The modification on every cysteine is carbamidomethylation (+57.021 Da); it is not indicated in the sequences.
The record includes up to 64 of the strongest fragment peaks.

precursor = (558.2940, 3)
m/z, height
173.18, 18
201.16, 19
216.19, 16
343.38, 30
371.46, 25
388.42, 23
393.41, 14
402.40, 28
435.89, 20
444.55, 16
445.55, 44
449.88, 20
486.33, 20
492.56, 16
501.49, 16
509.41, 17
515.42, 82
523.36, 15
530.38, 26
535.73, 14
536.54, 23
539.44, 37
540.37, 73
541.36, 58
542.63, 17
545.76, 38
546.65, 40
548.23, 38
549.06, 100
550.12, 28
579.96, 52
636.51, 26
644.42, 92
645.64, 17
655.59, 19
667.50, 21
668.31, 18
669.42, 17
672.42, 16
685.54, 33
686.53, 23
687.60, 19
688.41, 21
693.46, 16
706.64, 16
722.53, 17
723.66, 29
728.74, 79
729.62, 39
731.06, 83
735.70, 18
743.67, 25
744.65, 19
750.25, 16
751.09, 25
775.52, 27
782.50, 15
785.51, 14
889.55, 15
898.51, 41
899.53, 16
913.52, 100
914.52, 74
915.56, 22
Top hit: VIGREDDLMELNLR
Confidence: firm
Modified residues: none
Chemical formula: C70H121N21O24S
Calculated monoisotopic mass: 1671.8614 Da
Mass error: -0.7 ppm
Neutral mass: 1671.860 Da
Ion assignments:
ion	m/z
y6++	388.42
b7++	393.41
y3	402.40
b8++	449.88
y4	515.42
b10++	579.96
b11++	636.51
y5	644.42
b12++ or y11-H2O++	693.46
y12++	731.06
b13++	750.25
y6	775.52
b7	785.51
b8	898.51
b8 isotope	899.53

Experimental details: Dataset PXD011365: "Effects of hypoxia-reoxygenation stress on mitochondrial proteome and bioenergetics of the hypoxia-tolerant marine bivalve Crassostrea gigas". Organism of origin: Magallana gigas. The sample: material: gill mitochondria; extract: phosphoprotein-enriched mitochondrial proteins. Digest: trypsin. Fragment masses are of low resolution, good to about 0.5 m/z.